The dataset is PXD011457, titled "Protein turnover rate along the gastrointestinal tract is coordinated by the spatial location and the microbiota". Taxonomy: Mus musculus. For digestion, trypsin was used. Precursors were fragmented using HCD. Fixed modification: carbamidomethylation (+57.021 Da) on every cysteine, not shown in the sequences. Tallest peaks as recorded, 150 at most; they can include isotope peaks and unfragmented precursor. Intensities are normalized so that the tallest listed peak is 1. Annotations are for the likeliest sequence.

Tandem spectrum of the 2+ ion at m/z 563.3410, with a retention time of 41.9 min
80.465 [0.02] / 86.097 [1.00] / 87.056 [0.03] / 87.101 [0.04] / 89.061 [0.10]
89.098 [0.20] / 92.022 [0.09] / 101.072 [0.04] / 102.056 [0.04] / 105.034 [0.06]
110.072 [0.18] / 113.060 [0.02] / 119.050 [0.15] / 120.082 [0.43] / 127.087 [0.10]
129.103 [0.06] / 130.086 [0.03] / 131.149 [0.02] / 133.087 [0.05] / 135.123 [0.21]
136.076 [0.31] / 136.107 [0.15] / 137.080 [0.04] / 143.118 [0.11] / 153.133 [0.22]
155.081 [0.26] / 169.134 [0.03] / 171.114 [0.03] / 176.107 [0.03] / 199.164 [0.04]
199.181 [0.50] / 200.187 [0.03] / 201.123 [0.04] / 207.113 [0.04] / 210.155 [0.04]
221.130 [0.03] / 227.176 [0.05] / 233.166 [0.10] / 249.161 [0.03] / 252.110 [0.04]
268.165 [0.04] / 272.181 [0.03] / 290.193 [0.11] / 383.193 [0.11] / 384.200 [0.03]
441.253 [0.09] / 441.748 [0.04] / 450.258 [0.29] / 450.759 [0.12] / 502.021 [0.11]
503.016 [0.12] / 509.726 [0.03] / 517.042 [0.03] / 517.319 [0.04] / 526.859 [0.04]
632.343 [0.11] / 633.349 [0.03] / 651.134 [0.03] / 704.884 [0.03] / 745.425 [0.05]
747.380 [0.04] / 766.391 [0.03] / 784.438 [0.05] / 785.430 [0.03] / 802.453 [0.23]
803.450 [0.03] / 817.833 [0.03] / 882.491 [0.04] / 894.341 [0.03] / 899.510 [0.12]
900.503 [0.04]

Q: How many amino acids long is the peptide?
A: Peptide length = 10 residues.

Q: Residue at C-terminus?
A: K (lysine).

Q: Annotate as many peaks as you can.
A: [(153.133, "y1 +K(+6)"), (290.193, "y2 +H"), (517.319, "y4 +LN"), (632.343, "y5 +D"), (745.425, "y6 +L"), (802.453, "y7 +G"), (899.510, "y8 +P"), (450.258, "y8^2"), (227.176, "b2 +LL"), (135.123, "y1-18"), (136.107, "y1-17"), (272.181, "y2-18"), (784.438, "y7-18"), (785.430, "y7-17"), (882.491, "y8-17"), (441.253, "y8-18^2"), (441.748, "y8-17^2"), (199.181, "a2"), (127.087, "int. PG-28"), (143.118, "int. GL-28"), (155.081, "int. PG"), (171.114, "int. GL"), (252.110, "int. NH"), (268.165, "int. LPG"), (383.193, "int. PGLD"), (86.097, "L/I immonium"), (87.056, "N immonium"), (110.072, "H immonium"), (87.101, "L/I immonium iso1"), (200.187, "a2 iso1"), (384.200, "int. PGLD iso1"), (450.759, "y8^2 iso1"), (633.349, "y5 iso1"), (803.450, "y7 iso1")]

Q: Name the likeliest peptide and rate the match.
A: LLPGLDLNHK(+6) (secure, 99%)

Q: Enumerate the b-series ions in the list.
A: b2.